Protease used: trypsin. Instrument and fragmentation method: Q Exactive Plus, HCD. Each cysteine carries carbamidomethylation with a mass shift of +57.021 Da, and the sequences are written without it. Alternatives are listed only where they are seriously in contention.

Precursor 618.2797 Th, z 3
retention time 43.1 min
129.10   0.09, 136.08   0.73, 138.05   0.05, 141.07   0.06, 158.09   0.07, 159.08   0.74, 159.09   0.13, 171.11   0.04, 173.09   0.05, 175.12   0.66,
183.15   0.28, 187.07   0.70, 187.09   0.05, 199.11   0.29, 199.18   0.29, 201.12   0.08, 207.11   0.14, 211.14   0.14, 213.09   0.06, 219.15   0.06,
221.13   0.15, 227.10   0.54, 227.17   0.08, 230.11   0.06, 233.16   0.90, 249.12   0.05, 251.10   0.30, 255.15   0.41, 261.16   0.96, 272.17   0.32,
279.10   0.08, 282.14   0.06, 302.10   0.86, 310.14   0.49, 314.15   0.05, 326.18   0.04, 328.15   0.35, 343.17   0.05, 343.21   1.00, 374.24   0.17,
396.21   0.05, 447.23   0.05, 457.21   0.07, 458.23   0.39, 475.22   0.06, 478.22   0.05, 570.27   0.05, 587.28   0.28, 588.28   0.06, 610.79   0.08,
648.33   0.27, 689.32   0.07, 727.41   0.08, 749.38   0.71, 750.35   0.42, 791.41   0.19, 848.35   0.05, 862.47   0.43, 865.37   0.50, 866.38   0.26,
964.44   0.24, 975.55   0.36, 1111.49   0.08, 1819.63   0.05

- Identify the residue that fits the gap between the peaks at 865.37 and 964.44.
  Subtraction gives 99.07, which matches the residue mass of valine (V) (99.07).

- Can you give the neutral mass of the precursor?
  1851.817 Da, from (m/z − 1.00728) × 3.

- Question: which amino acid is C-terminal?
  Arginine, written R.

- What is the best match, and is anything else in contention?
  * DADLPETFVDYEDAPR, 99%

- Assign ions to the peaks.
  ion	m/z
imm(Y)	136.08
y1-NH3	158.09
a2	159.08
y1	175.12
LP-CO internal	183.15
b2	187.07
PE-CO internal	199.11
LP internal	211.14
TF-CO internal	221.13
PE internal	227.10
TF internal	249.12
DY-CO internal	251.10
y2-NH3	255.15
y2	272.17
DY internal	279.10
b3	302.10
PET-H2O internal	310.14
y3-NH3	326.18
PET internal	328.15
y3	343.21
y4	458.23
PETF internal	475.22
y5	587.28
y7-NH3	848.35
y7	865.37
y8	964.44
y9	1111.49

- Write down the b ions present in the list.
  b2 and b3.

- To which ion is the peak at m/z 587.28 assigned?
  It is y5 at m/z 587.28: the last 5 residues (EDAPR), charge 1+.

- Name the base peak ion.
  m/z 343.21 is labelled y3, which refers to the last 3 residues (APR), charge 1+.